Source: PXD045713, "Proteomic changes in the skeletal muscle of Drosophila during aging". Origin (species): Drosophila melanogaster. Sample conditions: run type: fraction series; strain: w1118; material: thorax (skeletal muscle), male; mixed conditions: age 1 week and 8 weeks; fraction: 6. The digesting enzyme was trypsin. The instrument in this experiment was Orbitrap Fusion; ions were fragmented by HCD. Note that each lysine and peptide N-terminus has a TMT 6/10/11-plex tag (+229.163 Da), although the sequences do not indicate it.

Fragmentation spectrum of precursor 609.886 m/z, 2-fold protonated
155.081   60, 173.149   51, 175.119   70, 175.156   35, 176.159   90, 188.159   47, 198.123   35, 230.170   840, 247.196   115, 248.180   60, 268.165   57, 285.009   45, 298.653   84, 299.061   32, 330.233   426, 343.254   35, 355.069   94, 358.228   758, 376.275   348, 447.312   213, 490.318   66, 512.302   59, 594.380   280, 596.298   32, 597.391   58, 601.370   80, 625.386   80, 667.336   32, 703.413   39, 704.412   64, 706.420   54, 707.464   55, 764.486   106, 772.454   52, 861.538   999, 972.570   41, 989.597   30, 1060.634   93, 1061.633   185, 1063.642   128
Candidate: QPGIFAK
Probability: 99%
PTMs: only the fixed ones
Molecular formula: C52[13C]8H97N11[15N]2O13
Calculated monoisotopic mass: 1217.7538 Da
Share of listed intensity explained: 74%
Bonds covered: 6 of 6
Peak annotations:
internal PG 155.081
intact tag 230.170
internal PGI 268.165
a1 330.233
b1 358.228
y1 376.275
y2 447.312
b3 512.302
y3 594.380
a4 597.391
parent-NH3++ 601.370
b4 625.386
y4 707.464
y5 764.486
b5 772.454
y6 861.538